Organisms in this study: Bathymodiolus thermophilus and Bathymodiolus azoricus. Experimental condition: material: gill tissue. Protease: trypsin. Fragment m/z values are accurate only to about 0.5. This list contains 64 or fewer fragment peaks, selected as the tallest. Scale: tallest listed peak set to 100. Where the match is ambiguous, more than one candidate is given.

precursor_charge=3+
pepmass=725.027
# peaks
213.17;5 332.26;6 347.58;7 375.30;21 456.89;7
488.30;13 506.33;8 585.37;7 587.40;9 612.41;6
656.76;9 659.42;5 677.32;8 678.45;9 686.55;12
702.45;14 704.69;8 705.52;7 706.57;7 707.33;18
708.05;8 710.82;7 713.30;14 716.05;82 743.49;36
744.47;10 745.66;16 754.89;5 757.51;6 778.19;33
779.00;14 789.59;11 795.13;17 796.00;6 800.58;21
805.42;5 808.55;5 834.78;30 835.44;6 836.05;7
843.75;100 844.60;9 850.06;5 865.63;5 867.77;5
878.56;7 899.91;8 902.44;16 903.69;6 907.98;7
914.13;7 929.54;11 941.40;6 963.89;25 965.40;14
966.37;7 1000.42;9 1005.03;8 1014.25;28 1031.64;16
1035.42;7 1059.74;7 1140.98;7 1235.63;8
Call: MGWLPSAPQFEENPLEVTK
Posterior probability: 90%
Alternative assignments: n/a
Formula: C99H149N23O30S
Order not fixed by the main ion series: M1-W3, S6-A7, P8-E11, P14-E16
Peak identities: 375.30 -> b3; 488.30 -> b4; 585.37 -> b5; 678.45 -> b12-18(2+); 686.55 -> y6; 716.05 -> y12(2+); 743.49 -> b7; 795.13 -> y14(2+); 800.58 -> y7; 843.75 -> y15(2+); 899.91 -> y16(2+); 914.13 -> b16(2+); 929.54 -> y8; 963.89 -> b17(2+); 1005.03 -> b18-18(2+); 1014.25 -> b18(2+)